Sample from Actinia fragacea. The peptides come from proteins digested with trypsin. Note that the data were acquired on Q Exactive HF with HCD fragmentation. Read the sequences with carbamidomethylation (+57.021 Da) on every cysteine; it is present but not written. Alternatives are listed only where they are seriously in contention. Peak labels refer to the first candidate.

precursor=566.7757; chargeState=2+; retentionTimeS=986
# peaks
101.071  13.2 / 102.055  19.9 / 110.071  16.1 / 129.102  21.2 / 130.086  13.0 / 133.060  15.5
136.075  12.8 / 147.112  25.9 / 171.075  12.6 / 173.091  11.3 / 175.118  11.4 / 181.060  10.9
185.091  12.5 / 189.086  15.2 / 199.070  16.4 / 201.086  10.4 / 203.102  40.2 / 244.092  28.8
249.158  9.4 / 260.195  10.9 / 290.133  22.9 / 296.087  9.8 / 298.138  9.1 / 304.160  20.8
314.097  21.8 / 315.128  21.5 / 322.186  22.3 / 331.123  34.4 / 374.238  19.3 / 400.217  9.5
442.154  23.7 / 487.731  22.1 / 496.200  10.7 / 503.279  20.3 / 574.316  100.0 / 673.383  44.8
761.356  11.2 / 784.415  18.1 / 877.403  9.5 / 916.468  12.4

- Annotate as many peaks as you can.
  147.11,y1 +K
260.20,y2 +I
374.24,y3 +N
503.28,y4 +E
574.32,y5 +A
673.38,y6 +V
916.47,y8 +DQ
129.10,y1-H2O
130.09,y1-NH3
784.42,y7-NH3
199.07,b2-H2O
314.10,b3-H2O
442.15,b4-H2O
102.06,a1
189.09,a2
173.09,int AE-CO
201.09,int AE
244.09,int DQ
315.13,int AEN
331.12,int SDQ
101.07,imm. Q

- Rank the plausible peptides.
  1. ESDQVAENIK: 99%

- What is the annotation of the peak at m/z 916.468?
  The ion observed at m/z 916.468 is y8. It represents the last 8 residues (DQVAENIK), charge 1+.

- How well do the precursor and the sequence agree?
  We calculate m/z 566.7777, so the error is -3.5 ppm.

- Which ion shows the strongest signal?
  The peak at m/z 574.316 is assigned to y5, which represents the last 5 residues (AENIK), charge 1+.

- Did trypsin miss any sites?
  Zero missed sites.